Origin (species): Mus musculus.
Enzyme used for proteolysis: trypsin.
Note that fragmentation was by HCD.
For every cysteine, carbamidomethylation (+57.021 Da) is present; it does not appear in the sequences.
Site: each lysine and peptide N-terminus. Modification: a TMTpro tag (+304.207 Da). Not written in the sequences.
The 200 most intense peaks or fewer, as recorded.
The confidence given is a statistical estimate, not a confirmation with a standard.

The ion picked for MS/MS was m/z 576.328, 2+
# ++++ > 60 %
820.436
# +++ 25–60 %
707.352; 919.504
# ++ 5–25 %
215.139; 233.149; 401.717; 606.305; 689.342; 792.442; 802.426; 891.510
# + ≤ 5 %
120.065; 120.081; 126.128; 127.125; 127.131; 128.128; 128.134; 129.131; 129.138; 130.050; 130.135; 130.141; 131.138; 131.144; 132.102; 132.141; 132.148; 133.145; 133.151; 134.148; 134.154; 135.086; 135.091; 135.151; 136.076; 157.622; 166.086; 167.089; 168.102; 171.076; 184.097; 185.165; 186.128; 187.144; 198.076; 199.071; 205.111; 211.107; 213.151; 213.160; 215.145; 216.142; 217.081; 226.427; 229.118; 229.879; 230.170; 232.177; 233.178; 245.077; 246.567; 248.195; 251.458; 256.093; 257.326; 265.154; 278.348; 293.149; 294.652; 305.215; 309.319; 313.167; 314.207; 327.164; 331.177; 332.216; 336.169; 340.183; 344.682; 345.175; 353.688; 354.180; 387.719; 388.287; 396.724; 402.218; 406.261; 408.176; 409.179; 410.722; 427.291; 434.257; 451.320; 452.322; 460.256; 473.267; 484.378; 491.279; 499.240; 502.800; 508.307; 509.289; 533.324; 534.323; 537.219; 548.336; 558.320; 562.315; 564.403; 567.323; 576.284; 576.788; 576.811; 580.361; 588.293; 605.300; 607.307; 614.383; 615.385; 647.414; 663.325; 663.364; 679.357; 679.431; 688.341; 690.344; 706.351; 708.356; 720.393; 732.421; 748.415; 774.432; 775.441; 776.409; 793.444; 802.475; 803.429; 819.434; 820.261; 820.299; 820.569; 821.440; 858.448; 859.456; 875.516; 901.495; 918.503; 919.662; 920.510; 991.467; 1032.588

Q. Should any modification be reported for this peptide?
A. The answer is no.

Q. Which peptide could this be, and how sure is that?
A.
1. EGDTLVLT [0.99]

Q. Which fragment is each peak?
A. 120.065 y1; 126.128 reporter ion; 127.125 reporter ion; 127.131 reporter ion; 128.128 reporter ion; 128.134 reporter ion; 129.131 reporter ion; 129.138 reporter ion; 130.135 reporter ion; 130.141 reporter ion; 131.138 reporter ion; 131.144 reporter ion; 132.141 reporter ion; 132.148 reporter ion; 133.145 reporter ion; 133.151 reporter ion; 134.148 reporter ion; 134.154 reporter ion; 135.151 reporter ion; 185.165 internal LV-CO; 199.071 internal DT-H2O; 213.160 internal LV; 215.139 y2-H2O; 216.142 y2-H2O iso1; 217.081 internal DT; 233.149 y2; 305.215 whole tag; 314.207 y3-H2O; 332.216 y3; 406.261 a1; 427.291 y4-H2O; 434.257 b1; 473.267 b2-H2O; 491.279 b2; 567.323 p-H2O++; 588.293 b3-H2O; 606.305 b3; 607.307 b3 iso1; 679.357 a4; 689.342 b4-H2O; 690.344 b4-H2O iso1; 707.352 b4; 708.356 b4 iso1; 792.442 a5; 793.444 a5 iso1; 802.426 b5-H2O; 803.429 b5-H2O iso1; 820.436 b5; 821.440 b5 iso1; 891.510 a6; 901.495 b6-H2O; 919.504 b6; 920.510 b6 iso1; 1032.588 b7

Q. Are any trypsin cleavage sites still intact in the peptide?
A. None were missed.

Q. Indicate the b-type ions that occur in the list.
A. b1, b2, b3, b4, b5, b6 and b7.

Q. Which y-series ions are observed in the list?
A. y1, y2 and y3.